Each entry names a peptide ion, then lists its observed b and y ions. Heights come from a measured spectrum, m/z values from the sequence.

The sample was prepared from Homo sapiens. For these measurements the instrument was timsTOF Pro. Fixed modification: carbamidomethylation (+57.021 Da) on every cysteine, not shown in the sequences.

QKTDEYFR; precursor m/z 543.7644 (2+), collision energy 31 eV
322.187   59.7% [y2], 614.293   100.0% [y4], 729.320   41.9% [y5], 830.368   87.1% [y6], 912.410   54.1% [b7], 958.463   57.3% [y7]

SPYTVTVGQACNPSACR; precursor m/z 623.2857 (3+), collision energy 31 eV
335.150   53.1% [y2], 348.155   63.1% [b3], 406.187   53.6% [y3], 493.219   26.2% [y4], 548.271   38.5% [b5], 590.271   100.0% [y5]
649.319   58.6% [b6], 704.314   71.5% [y6], 748.388   19.0% [b7], 864.345   30.2% [y7], 933.468   45.8% [b9], 935.382   40.2% [y8]
1004.505   33.5% [b10], 1063.441   39.7% [y9], 1164.535   38.0% [b11]

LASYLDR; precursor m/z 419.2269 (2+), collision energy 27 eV
290.146   5.6% [y2], 403.230   25.4% [y3], 435.224   3.8% [b4], 548.308   7.0% [b5], 566.293   51.2% [y4], 653.325   100.0% [y5]
724.362   68.9% [y6]

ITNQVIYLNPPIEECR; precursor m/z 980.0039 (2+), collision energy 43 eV
457.241   70.7% [b4], 464.192   22.5% [y3], 556.309   100.0% [b5], 593.235   44.1% [y4], 669.393   36.0% [b6], 803.372   29.3% [y6]
832.456   40.6% [b7], 900.424   50.9% [y7], 945.540   23.0% [b8], 1014.467   83.8% [y8], 1059.583   23.9% [b9], 1127.551   32.0% [y9]
1156.636   27.9% [b10], 1290.615   20.7% [y10], 1403.699   32.9% [y11]

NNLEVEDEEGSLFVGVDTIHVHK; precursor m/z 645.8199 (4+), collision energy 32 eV
284.172   44.9% [y2], 342.177   80.3% [b3], 471.220   75.5% [b4], 503.277   100.0% [y9++], 570.288   50.3% [b5], 626.346   57.1% [y11++]
726.404   72.8% [y13++], 734.431   19.0% [y6], 754.915   46.9% [y14++], 814.358   43.5% [b7], 849.458   55.1% [y7], 943.400   25.2% [b8]
948.526   27.9% [y8], 1005.548   74.2% [y9], 1055.526   69.4% [y19++], 1072.443   82.3% [b9], 1104.616   28.6% [y10], 1251.684   81.0% [y11]

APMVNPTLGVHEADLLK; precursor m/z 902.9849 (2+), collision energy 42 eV
300.138   70.6% [b3], 373.281   93.1% [y3], 513.249   80.4% [b5], 688.388   60.8% [y6], 825.446   76.5% [y7], 924.515   100.0% [y8]
980.523   72.6% [b10], 981.536   49.0% [y9], 1094.620   80.4% [y10], 1292.721   55.9% [y12]

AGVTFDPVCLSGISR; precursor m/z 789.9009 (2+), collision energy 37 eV
262.151   100.0% [y2], 329.182   57.9% [b4], 476.250   60.4% [b5], 519.289   42.1% [y5], 591.277   49.7% [b6], 792.403   30.8% [y7]
988.524   67.3% [y9], 1103.551   78.6% [y10], 1250.620   11.3% [y11], 1351.667   28.9% [y12]

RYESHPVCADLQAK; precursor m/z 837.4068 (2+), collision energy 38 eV
320.172   72.2% [b2], 459.293   34.6% [y4], 536.246   32.3% [b4], 645.357   54.2% [y6], 673.305   53.4% [b5], 805.387   54.9% [y7]
869.426   100.0% [b7], 1001.508   42.8% [y9], 1029.457   43.6% [b8], 1100.494   24.8% [b9], 1215.521   48.1% [b10], 1328.605   81.2% [b11]

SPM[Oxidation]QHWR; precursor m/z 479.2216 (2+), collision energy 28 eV
361.198   84.6% [y2], 498.257   91.4% [y3], 597.245   100.0% [b5], 626.316   74.0% [y4], 870.404   64.4% [y6]